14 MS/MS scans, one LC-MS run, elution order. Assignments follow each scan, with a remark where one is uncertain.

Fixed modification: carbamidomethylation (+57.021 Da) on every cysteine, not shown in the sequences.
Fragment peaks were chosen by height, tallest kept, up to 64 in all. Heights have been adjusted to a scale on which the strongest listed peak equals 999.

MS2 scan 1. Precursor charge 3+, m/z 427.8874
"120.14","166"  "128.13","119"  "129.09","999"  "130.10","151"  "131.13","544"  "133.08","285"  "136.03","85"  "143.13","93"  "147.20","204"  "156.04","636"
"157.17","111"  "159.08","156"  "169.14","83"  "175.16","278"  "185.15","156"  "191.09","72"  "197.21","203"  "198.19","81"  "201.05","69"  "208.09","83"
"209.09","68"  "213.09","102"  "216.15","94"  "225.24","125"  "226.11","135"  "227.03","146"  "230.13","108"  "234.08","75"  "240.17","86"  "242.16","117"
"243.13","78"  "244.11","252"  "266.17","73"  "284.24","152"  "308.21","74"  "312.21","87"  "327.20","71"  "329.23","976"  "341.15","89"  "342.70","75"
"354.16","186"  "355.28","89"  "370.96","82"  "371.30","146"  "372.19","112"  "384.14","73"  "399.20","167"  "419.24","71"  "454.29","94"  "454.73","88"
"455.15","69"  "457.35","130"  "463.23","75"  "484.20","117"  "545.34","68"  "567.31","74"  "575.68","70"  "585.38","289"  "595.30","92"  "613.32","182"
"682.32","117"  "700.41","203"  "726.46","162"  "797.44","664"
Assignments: y1 (175.16) | y3 (329.23) | y4 (457.35) | y5 (585.38) | y6 (700.41) | y7 (797.44) | y7^2+ (399.20) | y8^2+ (463.23) | b2 (242.16) | y3-17 (312.21) | b10-18^2+ (545.34)
Best candidate: IQDQPDQKPGR
Posterior probability: 99%
Protein's organism: Prymnesium parvum
Neutral mass: 1280.640 Da

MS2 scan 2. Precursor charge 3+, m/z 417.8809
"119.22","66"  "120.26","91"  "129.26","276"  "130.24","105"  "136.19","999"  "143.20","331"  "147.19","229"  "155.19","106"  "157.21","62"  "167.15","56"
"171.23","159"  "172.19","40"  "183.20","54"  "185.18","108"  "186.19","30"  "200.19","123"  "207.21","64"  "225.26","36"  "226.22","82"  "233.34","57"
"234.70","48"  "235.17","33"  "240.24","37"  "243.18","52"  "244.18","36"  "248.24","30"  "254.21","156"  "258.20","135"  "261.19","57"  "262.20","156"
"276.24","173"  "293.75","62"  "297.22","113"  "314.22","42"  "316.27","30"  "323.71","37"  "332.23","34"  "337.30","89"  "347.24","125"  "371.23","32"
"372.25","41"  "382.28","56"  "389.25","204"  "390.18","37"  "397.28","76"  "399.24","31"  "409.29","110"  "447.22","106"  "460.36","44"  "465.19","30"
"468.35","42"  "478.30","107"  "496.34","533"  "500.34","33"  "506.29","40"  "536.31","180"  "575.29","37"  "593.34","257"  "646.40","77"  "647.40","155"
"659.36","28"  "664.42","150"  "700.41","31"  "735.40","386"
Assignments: y1 (147.19) | y2 (262.20) | y3 (409.29) | y5 (593.34) | y5^2+ (297.22) | b3 (243.18) | b5 (397.28) | b7 (659.36) | y1-18 (129.26) | b3-17 (226.22) | y4-18 or b6-18 (478.30) | y4 or b6 (496.34) | immonium F (120.26) | immonium Y (136.19)
Best candidate: GGKPGVYPSFDK
Posterior probability: 98%
Protein's organism: Prymnesium parvum
Neutral mass: 1250.621 Da

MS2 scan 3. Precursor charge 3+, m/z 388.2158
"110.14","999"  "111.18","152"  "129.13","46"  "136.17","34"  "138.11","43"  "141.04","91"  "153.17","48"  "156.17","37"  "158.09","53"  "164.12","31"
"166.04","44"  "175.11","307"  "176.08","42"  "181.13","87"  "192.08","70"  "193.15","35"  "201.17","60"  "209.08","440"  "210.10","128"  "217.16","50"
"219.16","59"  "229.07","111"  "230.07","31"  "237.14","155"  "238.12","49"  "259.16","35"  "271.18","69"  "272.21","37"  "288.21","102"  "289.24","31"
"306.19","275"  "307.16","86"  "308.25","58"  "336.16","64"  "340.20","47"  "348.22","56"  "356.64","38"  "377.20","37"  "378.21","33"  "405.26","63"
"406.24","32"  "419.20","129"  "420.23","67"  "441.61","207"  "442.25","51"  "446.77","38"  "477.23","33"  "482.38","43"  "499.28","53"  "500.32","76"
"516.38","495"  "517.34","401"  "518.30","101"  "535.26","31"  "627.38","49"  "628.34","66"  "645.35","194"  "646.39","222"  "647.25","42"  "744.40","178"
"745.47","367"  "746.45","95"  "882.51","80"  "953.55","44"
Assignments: y1 (175.11) | y2 (288.21) | y4 (516.38) | y5 (645.35) | y7^2+ (441.61) | y1-17 (158.09) | y2-17 (271.18) | y4-17 (499.28) | y5-17 (628.34) | b5-18 (500.32) | y3 or b4 (419.20) | y6 or b7 (744.40) | immonium H (110.14)
Best candidate: LPAHVEPMIR
Posterior probability: 99%
Protein's organism: Prymnesium parvum
Neutral mass: 1161.626 Da

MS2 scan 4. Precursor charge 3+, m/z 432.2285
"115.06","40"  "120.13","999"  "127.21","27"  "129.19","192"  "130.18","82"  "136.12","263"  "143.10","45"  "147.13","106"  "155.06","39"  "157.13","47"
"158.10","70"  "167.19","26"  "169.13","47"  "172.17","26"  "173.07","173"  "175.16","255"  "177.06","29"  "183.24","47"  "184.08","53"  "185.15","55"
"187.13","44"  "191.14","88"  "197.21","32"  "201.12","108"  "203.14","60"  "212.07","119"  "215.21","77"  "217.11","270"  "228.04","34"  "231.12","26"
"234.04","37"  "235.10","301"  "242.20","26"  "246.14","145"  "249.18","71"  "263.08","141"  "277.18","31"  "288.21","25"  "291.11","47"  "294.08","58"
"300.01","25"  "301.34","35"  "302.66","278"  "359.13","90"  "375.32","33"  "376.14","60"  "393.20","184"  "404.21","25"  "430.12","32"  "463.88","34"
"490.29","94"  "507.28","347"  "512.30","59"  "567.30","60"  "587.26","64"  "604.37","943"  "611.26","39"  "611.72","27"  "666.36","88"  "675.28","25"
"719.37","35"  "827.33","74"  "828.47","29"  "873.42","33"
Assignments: y3^2+ (201.12) | y6^2+ (359.13) | y8^2+ (463.88) | y11^2+ (604.37) | a2 (147.13) | y1 or b2 (175.16) | immonium F (120.13)
Best candidate: SSPPLPPAFEPR
Posterior probability: 55%
Close rivals: GGAHRGRLDEAR, 10%
Neutral mass: 1293.664 Da

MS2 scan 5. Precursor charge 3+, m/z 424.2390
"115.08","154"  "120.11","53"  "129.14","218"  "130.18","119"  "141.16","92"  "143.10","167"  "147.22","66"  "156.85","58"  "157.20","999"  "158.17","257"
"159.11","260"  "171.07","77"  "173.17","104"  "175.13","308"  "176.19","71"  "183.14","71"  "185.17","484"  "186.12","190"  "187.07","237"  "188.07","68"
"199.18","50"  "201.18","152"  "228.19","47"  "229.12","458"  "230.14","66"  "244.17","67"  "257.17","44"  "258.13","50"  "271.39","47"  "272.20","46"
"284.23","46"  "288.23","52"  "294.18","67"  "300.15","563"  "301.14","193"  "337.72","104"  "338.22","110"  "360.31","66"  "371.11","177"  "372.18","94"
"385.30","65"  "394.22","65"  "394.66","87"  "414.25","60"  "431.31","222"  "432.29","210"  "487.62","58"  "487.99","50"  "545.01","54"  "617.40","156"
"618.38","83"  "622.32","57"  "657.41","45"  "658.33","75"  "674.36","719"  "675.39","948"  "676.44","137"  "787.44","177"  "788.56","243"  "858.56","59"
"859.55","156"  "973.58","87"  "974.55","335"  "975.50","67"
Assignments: y1 (175.13) | y3 (360.31) | y4 (431.31) | y6 (617.40) | y7 (674.36) | y7^2+ (337.72) | y8 (787.44) | y8^2+ (394.66) | y9 (858.56) | y10 (973.58) | b2 (185.17) | y4-17 (414.25) | y6-18^2+ (300.15) | a2 (157.20) | y6 13C (618.38)
Best candidate: LAIDALGGEAGKR
Posterior probability: 99%
Protein's organism: Prymnesium parvum
Neutral mass: 1269.695 Da

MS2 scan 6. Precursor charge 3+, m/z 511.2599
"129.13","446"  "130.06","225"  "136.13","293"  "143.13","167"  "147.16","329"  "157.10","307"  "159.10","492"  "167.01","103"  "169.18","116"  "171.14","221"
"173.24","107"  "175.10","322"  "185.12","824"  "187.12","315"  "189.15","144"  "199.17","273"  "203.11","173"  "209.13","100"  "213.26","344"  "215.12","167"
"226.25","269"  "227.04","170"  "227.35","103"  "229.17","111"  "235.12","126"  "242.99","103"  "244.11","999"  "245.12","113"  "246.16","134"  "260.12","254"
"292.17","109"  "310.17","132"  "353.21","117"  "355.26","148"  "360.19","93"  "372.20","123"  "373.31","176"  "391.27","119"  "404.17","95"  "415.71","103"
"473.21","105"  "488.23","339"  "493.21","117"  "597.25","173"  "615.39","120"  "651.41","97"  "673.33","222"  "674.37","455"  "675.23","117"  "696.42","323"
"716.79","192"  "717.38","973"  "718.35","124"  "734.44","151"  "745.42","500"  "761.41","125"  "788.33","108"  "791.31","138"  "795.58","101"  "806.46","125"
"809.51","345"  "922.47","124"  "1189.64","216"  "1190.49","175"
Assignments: y1 (147.16) | y2 (244.11) | y4 (488.23) | y12^2+ (673.33) | y13^2+ (716.79) | b2 (187.12) | b7 (745.42) | y1-18 (129.13) | y3-18 (355.26) | b2-18 (169.18) | a2 (159.10) | y3 or b7^2+ (373.31) | y9^2+ or b4-17 (473.21) | b6 or y6 (674.37)
Best candidate: VSFRPSAIGEDEPK
Posterior probability: 99%
Protein's organism: Prymnesium parvum
Neutral mass: 1530.758 Da

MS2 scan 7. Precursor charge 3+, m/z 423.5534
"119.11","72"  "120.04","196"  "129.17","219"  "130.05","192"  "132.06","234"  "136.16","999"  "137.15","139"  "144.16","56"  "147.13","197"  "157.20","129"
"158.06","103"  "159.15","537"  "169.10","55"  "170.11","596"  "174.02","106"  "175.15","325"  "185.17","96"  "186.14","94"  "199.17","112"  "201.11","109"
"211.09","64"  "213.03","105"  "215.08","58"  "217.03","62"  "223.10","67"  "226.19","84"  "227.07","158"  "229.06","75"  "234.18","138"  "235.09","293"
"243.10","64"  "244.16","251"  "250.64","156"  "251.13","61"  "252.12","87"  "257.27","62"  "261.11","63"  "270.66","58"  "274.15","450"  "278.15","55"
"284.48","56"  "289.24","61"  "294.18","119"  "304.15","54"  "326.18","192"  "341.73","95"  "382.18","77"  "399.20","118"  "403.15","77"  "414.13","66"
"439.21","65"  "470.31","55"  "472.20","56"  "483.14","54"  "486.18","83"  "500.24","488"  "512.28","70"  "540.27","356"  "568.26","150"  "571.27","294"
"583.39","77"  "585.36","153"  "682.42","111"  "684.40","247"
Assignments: y1 (175.15) | y2 (274.15) | y3 (403.15) | y4 (500.24) | y4^2+ (250.64) | y5 (571.27) | y6 (684.40) | b4 (585.36) | b4-17 (568.26) | immonium F (120.04) | immonium W (159.15)
Best candidate: WFNHLAPEVR
Posterior probability: 99%
Protein's organism: Prymnesium parvum
Neutral mass: 1267.638 Da

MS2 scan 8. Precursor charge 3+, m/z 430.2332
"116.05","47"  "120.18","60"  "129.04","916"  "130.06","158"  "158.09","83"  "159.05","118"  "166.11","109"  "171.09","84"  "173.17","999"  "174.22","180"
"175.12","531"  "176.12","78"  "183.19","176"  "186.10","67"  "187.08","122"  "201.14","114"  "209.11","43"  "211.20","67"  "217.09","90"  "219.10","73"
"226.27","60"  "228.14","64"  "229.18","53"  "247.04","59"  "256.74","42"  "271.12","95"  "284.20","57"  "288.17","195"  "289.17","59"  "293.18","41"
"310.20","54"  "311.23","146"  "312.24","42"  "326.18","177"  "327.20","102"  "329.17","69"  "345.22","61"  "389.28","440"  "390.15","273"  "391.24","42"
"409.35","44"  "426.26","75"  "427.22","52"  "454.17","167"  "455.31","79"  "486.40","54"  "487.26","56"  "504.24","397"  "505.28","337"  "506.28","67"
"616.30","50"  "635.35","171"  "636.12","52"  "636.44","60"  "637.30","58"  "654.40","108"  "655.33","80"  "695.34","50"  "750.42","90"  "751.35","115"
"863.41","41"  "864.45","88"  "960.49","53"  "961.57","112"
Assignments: y1 (175.12) | y2 (288.17) | y3 (389.28) | y4 (504.24) | y5 (635.35) | y6 (750.42) | y7 (863.41) | y8 (960.49) | b2 (201.14) | b3 (329.17) | b4 (426.26) | b6 (654.40) | y1-17 (158.09) | y2-17 (271.12) | y4-17 (487.26) | b2-18 (183.19) | b3-18 (311.23) | b4-17 (409.35) | a2 (173.17)
Best candidate: SLKPLDMDTLR
Posterior probability: 99%
Protein's organism: Prymnesium parvum
Neutral mass: 1287.678 Da

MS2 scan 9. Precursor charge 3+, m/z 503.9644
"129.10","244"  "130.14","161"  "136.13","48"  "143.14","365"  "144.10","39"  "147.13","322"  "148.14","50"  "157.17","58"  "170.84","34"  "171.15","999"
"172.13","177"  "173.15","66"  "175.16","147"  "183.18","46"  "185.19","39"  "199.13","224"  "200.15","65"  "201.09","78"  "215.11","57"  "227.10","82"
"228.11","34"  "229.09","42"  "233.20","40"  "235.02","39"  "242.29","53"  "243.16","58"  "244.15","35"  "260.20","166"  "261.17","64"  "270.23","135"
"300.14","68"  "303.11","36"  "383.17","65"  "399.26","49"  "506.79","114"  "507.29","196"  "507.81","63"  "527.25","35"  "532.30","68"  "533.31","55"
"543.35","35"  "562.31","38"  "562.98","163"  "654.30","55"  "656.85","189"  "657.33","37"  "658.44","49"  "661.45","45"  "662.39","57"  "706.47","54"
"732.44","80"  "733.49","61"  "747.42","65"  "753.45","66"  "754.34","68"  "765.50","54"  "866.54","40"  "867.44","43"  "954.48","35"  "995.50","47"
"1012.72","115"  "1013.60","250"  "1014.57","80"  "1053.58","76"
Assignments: y1 (147.13) | y2 (260.20) | y5 (543.35) | y6 (658.44) | y9 (1012.72) | y9^2+ (507.29) | y12^2+ (656.85) | b2 (199.13) | y1-18 (129.10) | y2-17 (243.16) | a2 (171.15)
Best candidate: VVGIEPEKDLAVLK
Posterior probability: 75%
Neutral mass: 1508.871 Da

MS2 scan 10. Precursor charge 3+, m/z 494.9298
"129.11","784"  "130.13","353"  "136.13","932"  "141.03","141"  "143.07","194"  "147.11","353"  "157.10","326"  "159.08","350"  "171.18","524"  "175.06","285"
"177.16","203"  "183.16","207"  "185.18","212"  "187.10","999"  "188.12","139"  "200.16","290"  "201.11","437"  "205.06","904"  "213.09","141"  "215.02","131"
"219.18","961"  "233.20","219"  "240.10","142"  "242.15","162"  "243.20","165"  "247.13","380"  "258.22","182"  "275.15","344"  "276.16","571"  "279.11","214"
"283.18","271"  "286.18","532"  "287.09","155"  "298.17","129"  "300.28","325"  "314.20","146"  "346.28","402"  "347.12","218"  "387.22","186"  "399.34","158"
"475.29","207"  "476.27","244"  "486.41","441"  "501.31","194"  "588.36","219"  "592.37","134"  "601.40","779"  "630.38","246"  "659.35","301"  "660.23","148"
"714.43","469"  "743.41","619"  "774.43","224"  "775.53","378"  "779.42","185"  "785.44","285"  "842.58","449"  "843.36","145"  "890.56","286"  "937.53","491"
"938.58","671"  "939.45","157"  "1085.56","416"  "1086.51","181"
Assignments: y1 (147.11) | y2 (275.15) | y3 (346.28) | y4 (475.29) | y5 (588.36) | y6 (659.35) | y7 (774.43) | y8 (937.53) | y10^2+ (592.37) | b2 (171.18) | b3 (300.28) | b4 (399.34) | b4^2+ (200.16) | y1-18 (129.11) | y2-17 (258.22) | a2 (143.07) | immonium Y (136.13) | y6 13C (660.23)
Best candidate: IGEVFYDALEAKK
Posterior probability: 99%
Protein's organism: Prymnesium parvum
Neutral mass: 1481.768 Da

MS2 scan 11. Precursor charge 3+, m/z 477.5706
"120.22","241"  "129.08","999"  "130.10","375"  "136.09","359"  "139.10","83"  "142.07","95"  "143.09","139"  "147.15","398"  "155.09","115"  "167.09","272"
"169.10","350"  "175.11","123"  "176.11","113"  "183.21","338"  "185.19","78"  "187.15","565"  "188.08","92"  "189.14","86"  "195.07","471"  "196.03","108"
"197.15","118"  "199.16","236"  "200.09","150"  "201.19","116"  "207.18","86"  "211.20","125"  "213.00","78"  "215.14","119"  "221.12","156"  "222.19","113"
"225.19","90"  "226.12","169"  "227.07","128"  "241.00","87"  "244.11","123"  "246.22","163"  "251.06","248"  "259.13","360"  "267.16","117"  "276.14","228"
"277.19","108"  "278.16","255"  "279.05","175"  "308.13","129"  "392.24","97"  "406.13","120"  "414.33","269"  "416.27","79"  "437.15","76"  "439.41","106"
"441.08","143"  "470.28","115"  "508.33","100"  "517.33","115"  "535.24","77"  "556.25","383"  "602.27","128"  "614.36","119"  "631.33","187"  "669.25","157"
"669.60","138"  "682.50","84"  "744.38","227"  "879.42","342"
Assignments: y1 (147.15) | y2 (278.16) | y3 (441.08) | y3^2+ (221.12) | y4 (556.25) | y5 (669.25) | y7 (879.42) | y1-18 (129.08) | b2-18 (259.13) | b3-18 (406.13) | b4-17 (535.24) | b5-18 (631.33) | b6-18 (744.38) | immonium F (120.22) | immonium Y (136.09)
Best candidate: EM[Oxidation]FKPLLDYMK
Posterior probability: 99%
Protein's organism: Prymnesium parvum
Neutral mass: 1429.690 Da

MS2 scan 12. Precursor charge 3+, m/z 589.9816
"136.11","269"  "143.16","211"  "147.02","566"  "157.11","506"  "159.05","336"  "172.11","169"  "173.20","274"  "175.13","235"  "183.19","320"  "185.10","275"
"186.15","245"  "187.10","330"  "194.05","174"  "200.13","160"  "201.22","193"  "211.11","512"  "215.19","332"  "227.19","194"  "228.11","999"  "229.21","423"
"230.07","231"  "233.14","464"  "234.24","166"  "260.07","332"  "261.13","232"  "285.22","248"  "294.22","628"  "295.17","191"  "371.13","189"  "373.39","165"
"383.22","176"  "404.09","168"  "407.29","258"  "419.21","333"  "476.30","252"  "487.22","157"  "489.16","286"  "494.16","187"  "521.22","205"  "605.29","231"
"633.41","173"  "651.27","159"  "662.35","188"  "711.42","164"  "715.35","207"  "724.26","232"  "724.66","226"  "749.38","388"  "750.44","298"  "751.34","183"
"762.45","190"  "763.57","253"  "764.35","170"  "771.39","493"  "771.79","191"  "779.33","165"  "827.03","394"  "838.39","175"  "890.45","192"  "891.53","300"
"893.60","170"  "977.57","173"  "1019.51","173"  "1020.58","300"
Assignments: y1 (147.02) | y2 (294.22) | y3 (407.29) | y4 (521.22) | y6 (762.45) | y7 (891.53) | y8 (1019.51) | y13^2+ (771.39) | b2 (228.11) | b3 (285.22) | b7 (749.38) | b2-17 (211.11) | a2 (200.13)
Best candidate: VQGVLDHQELQNIFK
Posterior probability: 99%
Protein's organism: Prymnesium parvum
Neutral mass: 1766.923 Da

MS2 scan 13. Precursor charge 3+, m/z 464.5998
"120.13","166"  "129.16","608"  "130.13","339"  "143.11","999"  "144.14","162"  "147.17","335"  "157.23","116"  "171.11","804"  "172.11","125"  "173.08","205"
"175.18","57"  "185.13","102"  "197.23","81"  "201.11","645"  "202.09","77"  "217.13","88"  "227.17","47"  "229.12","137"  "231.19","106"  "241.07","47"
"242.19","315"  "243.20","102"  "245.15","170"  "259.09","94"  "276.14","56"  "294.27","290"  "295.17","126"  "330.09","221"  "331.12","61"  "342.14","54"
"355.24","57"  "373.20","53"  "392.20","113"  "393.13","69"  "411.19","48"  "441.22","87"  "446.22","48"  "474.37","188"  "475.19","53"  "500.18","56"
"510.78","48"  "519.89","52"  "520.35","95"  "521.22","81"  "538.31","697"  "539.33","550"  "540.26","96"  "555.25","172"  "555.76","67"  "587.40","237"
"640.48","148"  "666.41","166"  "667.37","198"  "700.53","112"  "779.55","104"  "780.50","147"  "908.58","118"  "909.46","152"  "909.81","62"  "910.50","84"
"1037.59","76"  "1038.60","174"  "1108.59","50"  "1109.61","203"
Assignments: y1 (147.17) | y2 (294.27) | y3 (441.22) | y4 (538.31) | y5 (666.41) | y6 (779.55) | y7 (908.58) | y8 (1037.59) | y9 (1108.59) | y9^2+ (555.25) | b2 (171.11) | b4 (355.24) | y1-18 (129.16) | y2-18 (276.14) | y4-18 (520.35) | a2 (143.11) | immonium F (120.13)
Best candidate: IGLAEELKPFFK
Posterior probability: 99%
Protein's organism: Prymnesium parvum
Neutral mass: 1390.778 Da

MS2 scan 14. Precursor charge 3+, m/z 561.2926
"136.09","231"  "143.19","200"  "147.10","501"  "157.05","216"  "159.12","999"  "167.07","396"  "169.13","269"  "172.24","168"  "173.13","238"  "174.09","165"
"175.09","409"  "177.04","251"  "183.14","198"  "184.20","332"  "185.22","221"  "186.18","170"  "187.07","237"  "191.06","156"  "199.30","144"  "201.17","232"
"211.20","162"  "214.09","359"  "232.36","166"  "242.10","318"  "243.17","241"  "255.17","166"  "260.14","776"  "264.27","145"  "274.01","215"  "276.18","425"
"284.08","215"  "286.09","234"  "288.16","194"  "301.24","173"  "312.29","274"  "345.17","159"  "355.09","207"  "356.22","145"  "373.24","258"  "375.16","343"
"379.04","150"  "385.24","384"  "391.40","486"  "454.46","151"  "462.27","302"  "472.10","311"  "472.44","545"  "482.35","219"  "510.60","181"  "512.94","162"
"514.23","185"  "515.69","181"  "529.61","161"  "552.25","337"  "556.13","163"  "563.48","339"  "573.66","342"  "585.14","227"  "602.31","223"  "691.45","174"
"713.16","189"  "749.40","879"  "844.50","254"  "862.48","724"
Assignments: y1 (175.09) | y3^2+ (201.17) | y4 (514.23) | b2 (157.05) | b3 (286.09) | b4 (385.24) | b6 or b13^2+ (585.14)
Best candidate: VGEVAEAAEGGVVLPER
Posterior probability: 75%
Neutral mass: 1680.856 Da

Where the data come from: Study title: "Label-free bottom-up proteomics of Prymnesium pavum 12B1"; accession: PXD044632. The biological source of the sample is Prymnesium parvum. The sample: strain: 12B1; material: lyophilized cell pellet; extract: tryptic peptides (urea/SDS lysate). Peptides were generated by digestion with trypsin. Tandem mass spectra were obtained on Orbitrap Fusion by means of HCD fragmentation. Expect fragment mass errors of up to 0.5 m/z.